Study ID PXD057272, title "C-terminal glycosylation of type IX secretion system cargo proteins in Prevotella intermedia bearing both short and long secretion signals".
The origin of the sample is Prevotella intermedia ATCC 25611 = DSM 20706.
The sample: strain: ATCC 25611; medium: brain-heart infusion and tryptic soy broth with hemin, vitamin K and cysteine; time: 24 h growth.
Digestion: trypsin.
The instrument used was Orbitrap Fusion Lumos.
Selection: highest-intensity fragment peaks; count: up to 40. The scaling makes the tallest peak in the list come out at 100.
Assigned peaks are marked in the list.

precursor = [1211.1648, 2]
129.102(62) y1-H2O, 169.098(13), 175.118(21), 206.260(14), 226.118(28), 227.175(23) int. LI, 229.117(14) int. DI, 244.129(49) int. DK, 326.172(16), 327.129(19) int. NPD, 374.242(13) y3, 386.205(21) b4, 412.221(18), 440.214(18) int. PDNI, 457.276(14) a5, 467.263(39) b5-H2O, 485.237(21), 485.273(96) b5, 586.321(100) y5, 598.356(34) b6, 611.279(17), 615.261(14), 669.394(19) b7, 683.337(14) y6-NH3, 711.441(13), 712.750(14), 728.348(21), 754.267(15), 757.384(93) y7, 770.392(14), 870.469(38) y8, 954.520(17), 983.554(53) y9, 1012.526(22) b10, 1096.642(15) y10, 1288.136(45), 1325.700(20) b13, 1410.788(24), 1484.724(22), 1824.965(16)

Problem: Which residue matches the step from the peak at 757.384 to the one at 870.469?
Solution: Between the peaks lies a gap of 113.085, matching leucine or isoleucine (L/I), for which the residue mass is 113.084.

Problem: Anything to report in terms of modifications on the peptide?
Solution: No, none.

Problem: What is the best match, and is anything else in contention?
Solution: {"AADKVLADDIAELILIGNPDNIK": "99%"}

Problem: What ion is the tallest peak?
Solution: m/z 586.321 is assigned as y5, that is, the last 5 residues (PDNIK), charge 1+.

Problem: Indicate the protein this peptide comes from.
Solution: Phosphate acetyltransferase (pta, A0A2A6EL80), residues 31 to 53.

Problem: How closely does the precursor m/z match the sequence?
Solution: Computed m/z 1211.1654, giving -0.5 ppm error.